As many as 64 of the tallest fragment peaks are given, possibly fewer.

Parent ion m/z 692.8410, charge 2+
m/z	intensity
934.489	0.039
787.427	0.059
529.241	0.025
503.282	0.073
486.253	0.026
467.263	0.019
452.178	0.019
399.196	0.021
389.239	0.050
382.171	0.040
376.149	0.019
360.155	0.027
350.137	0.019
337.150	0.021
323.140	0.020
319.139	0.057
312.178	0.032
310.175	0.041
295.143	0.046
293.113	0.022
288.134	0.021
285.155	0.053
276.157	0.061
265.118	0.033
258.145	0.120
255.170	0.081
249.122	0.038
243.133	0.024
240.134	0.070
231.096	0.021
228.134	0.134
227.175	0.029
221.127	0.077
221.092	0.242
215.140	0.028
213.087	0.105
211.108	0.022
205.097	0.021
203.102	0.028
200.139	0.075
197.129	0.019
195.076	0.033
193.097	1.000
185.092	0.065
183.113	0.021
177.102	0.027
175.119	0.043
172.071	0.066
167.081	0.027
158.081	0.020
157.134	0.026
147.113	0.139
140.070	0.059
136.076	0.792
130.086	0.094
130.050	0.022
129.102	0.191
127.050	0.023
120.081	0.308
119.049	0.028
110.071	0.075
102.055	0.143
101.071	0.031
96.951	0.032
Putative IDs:
1. GYETFGNLNIEK	more likely than not
2. GYETFGNINIEK	less likely
I/L variants: identical fragment masses.
Peak identities (top candidate): 102.055 (E immonium), 120.081 (F immonium), 129.102 (y1-H2O), 130.086 (y1-NH3), 136.076 (Y immonium), 147.113 (y1), 172.071 (int GN), 177.102 (int FG-CO), 193.097 (a2), 200.139 (int NL-CO), 203.102 (int ET-CO), 205.097 (int FG), 213.087 (int ET-H2O), 215.140 (int IE-CO), 221.092 (b2), 221.127 (int TF-CO), 228.134 (int NL), 231.096 (int ET), 243.133 (int IE), 249.122 (int TF), 258.145 (y2-H2O), 265.118 (int YE-CO), 276.157 (y2), 285.155 (int GNL), 293.113 (int YE), 319.139 (int FGN), 350.137 (b3), 389.239 (y3), 399.196 (int GNLN), 486.253 (y4-NH3), 503.282 (y4), 787.427 (y7), 934.489 (y8)

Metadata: Protease used: trypsin. Ion dissociation was performed by HCD.